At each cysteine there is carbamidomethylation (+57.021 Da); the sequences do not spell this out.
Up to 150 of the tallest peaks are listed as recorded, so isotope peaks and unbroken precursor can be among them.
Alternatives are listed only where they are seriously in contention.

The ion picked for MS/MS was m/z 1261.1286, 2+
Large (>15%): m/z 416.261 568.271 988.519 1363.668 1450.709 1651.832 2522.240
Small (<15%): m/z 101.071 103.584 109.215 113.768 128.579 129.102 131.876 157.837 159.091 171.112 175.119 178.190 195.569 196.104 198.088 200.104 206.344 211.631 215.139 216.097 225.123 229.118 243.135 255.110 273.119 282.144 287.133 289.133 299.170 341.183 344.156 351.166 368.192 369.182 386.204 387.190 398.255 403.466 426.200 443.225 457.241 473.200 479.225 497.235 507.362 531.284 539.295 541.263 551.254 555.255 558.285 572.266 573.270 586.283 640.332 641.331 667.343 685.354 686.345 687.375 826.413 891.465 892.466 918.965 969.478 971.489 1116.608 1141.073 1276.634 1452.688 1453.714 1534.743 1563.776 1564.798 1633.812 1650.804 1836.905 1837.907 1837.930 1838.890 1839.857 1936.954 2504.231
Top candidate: EIGSQAVWSLSSCKPGFGVDQLR
Certainty: 99%
Other contenders: n/a
Mods: only the fixed ones | Molecular formula: C110H173N31O35S | Calculated monoisotopic mass: 2520.2431 Da | Error: -0.2 ppm | Intensity explained: 62% | Bond coverage: 16 of 22
Peak labels: 988.519 y9, 416.261 y3, 1450.709 y13, 568.271 b6-H2O, 1363.668 y12, 1276.634 y11, 586.283 b6, 1116.608 y10, 497.235 b5-H2O, 687.375 y6, 344.156 GSQA internal, 175.119 y1, 273.119 GSQ internal, 667.343 b7-H2O, 1650.804 y15, 685.354 b7, 531.284 y4, 558.285 a6, 892.466 y8 iso1, 891.465 y8, 369.182 b4-H2O, 1836.905 y16, 225.123 b2-H2O, 1563.776 y14, 386.204 IGSQ internal, 198.088 SQ-H2O internal, 215.139 a2, 1633.812 y15-NH3, 299.170 QAV internal, 216.097 SQ internal, 255.110 GSQ-H2O internal, 287.133 SQA internal, 971.489 y9-NH3, 918.965 y16 2+, 282.144 b3-H2O, 387.190 b4, 289.133 CK internal, 243.135 b2, 101.071 Q immonium, 200.104 QA internal, 171.112 IG internal, 159.091 W immonium

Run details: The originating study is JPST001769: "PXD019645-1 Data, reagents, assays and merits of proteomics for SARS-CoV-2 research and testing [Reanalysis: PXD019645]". Cell line proteomes, likely fractionated for deep coverage and in part stable isotope labelled; LC-MS/MS on Orbitrap Fusion Lumos; reprocessed with MaxQuant. Cleavage enzyme: trypsin. Run on Orbitrap Fusion Lumos.